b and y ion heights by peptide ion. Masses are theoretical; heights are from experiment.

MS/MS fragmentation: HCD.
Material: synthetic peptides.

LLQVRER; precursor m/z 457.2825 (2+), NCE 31
175.119  100 y1
227.175  46 b2
280.169  7 y4++
304.162  22 y2
344.198  46 y5++
355.234  24 b3
400.741  78 y6++
454.302  4 b4
460.263  10 y3
559.331  20 y4
610.404  18 b5
687.390  40 y5
739.446  49 b6
800.474  12 y6

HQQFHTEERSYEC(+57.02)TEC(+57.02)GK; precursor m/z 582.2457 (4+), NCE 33
147.113  34 y1
204.134  35 y2
266.125  29 b2
339.659  19 b5++
364.165  46 y3
390.183  7 b6++
394.183  19 b3
493.208  14 y4
541.252  47 b4
578.243  99 b13+++
594.255  18 y5
595.910  12 y14+++
611.925  8 b14+++
654.939  8 b15+++
678.311  16 b5
709.787  28 y11++
730.306  18 y17+++
754.286  12 y6
774.309  25 y12++
786.845  16 b12++
824.833  100 y13++
866.860  12 b13++
893.362  11 y14++
908.401  15 b7
917.384  9 b14++
981.905  10 b15++

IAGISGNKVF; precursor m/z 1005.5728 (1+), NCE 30
242.150  33 b3
355.234  11 b4
393.250  27 y3
499.287  11 b6
507.293  9 y4
564.314  13 y5
613.330  22 b7
651.346  41 y6
741.425  41 b8
821.452  24 y8
840.494  100 b9
892.489  15 y9

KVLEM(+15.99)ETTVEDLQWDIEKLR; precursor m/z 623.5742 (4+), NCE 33
175.119  72 y1
228.171  13 b2
273.174  3 y4++
288.203  29 y2
309.170  12 b5++
329.716  8 y5++
341.255  19 b3
373.691  5 b6++
387.229  9 y6++
400.896  3 y9+++
416.298  27 y3
424.215  11 b7++
470.297  24 b4
480.269  32 y7++
515.275  5 y12+++
544.298  23 y8++
545.341  47 y4
600.840  37 y9++
617.333  19 b5
658.354  36 y10++
722.875  100 y11++
746.375  26 b6
772.409  40 y12++
773.452  60 y6
822.933  26 y13++
847.423  11 b7
873.457  6 y14++
948.471  17 b8
959.531  65 y7
1047.539  4 b9
1087.589  19 y8
1315.700  3 y10

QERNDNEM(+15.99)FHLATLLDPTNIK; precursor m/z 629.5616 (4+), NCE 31
147.113  9 y1
260.197  5 y2
286.674  38 y5++
344.187  8 y6++
374.240  8 y3
457.271  3 y8++
475.287  13 y4
501.221  2 b12+++
517.204  3 b8++
572.340  100 y5
643.279  4 b5
659.267  14 b10++
687.367  44 y6
715.810  15 b11++
751.328  21 b12++
753.379  3 y19+++
800.451  13 y7
801.852  37 b13++
815.437  4 y14++
858.394  17 b14++
914.936  3 b15++
972.449  4 b16++
1014.583  3 y9
1180.469  2 b9

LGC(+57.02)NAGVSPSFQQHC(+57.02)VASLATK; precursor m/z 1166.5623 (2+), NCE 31
147.113  17 y1
248.160  44 y2
319.198  59 y3
331.143  23 b3
432.282  23 y4
445.186  19 b4
516.224  32 b5
519.314  50 y5
573.245  23 b6
590.351  41 y6
672.313  30 b7
689.419  16 y7
759.345  24 b8
787.393  39 y14++
830.909  37 y15++
849.450  44 y8
908.954  13 y17++
944.473  14 y18++
986.509  48 y9
1081.510  10 y20++
1114.567  22 y10
1242.626  21 y11
1389.694  12 y12
1476.726  14 y13
1573.779  100 y14
1660.811  97 y15
1759.880  12 y16
1813.811  8 b17
1816.901  25 y17

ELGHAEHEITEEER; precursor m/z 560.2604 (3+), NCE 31
175.119  12 y1
243.134  6 b2
300.155  1 b3
304.162  25 y2
332.151  3 y5++
387.680  16 b7++
388.693  2 y6++
433.204  14 y3
437.214  2 b4
452.201  19 b8++
508.251  2 b5
508.743  3 b9++
521.744  12 y8++
559.267  1 b10++
562.247  26 y4
586.265  2 y9++
621.784  20 y10++
623.789  1 b11++
637.294  5 b6
663.294  100 y5
688.310  1 b12++
690.313  10 y11++
718.824  49 y12++
774.353  10 b7
775.366  9 y13++
776.378  51 y6
903.396  6 b8
905.421  26 y7
1016.480  1 b9
1042.480  7 y8
1171.523  5 y9
1242.560  4 y10

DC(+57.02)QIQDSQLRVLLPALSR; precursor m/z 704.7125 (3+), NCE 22
175.119  2 y1
272.166  3 y5++
276.065  15 b2
404.123  27 b3
512.835  2 y9++
517.208  15 b4
543.325  19 y5
569.377  8 y10++
622.788  3 b10++
656.409  7 y6
672.322  9 b11++
676.922  12 y12++
728.864  13 b12++
734.436  31 y13++
769.493  7 y7
785.406  13 b13++
798.465  100 y14++
855.007  63 y15++
919.036  54 y16++

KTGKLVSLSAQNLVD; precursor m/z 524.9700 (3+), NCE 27
134.045  5 y1
230.150  1 b2
233.113  14 y2
287.171  1 b3
314.213  1 b6++
346.197  1 y3
414.271  1 b8++
415.266  1 b4
457.787  1 b9++
493.306  4 b10++
528.350  1 b5
557.335  20 b11++
614.356  100 b12++
627.419  3 b6
670.898  39 b13++
714.451  1 b7
720.433  1 b14++
827.535  1 b8
914.567  1 b9
985.604  1 b10
1113.663  1 b11
1227.706  1 b12

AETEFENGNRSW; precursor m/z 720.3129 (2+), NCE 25
201.087  47 b2
205.097  13 y1
292.129  26 y2
302.135  24 b3
431.177  22 b4
448.230  11 y3
505.228  10 y8++
562.273  12 y4
569.749  4 y9++
574.752  5 b10++
578.246  11 b5
618.268  10 b11++
619.295  46 y5
620.273  46 y10++
684.794  4 y11++
707.288  10 b6
733.338  71 y6
821.331  5 b7
862.380  83 y7
878.353  2 b8
1009.449  100 y8
1138.491  32 y9
1148.497  22 b10
1235.529  12 b11
1239.539  38 y10

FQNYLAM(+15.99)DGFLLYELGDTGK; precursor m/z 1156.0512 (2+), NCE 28
147.113  5 y1
204.134  14 y2
276.134  85 b2
305.182  37 y3
390.177  71 b3
420.209  15 y4
477.230  89 y5
553.241  60 b4
590.314  73 y6
666.325  30 b5
719.357  67 y7
737.362  15 b6
823.393  2 y15++
879.935  3 y16++
882.420  100 y8
884.397  14 b7
961.466  3 y17++
995.504  64 y9
999.424  10 b8
1018.488  7 y18++
1056.446  7 b9
1108.589  42 y10
1203.514  9 b10
1255.657  12 y11
1312.678  41 y12
1316.598  10 b11
1427.705  36 y13
1429.682  14 b12
1574.741  32 y14
1592.745  1 b13
1645.778  39 y15
1758.862  14 y16
1921.925  3 y17

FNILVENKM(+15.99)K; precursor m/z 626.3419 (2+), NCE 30
147.113  25 y1
262.119  100 b2
375.203  40 b3
488.287  8 b4
495.786  11 y8++
536.286  14 y4
552.808  21 y9++
665.329  26 y5
764.397  45 y6
877.481  62 y7
990.565  13 y8

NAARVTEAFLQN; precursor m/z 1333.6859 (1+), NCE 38
186.087  100 b2
257.124  59 b3
413.226  91 b4
742.384  72 b7
960.490  27 b9
1201.632  33 b11
1219.643  85 y11

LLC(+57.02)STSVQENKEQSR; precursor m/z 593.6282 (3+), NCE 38
175.119  34 y1
227.175  26 b2
262.151  12 y2
387.206  9 b3
390.210  45 y3
509.749  12 y8++
519.252  48 y4
559.283  30 y9++
602.799  42 y10++
647.347  27 y5
653.323  28 y11++
696.839  39 y12++
761.386  59 b7
761.390  59 y6
776.855  62 y13++
890.433  89 y7
1018.487  100 b9
1018.491  100 y8
1117.560  29 y9
1204.592  47 y10
1305.639  21 y11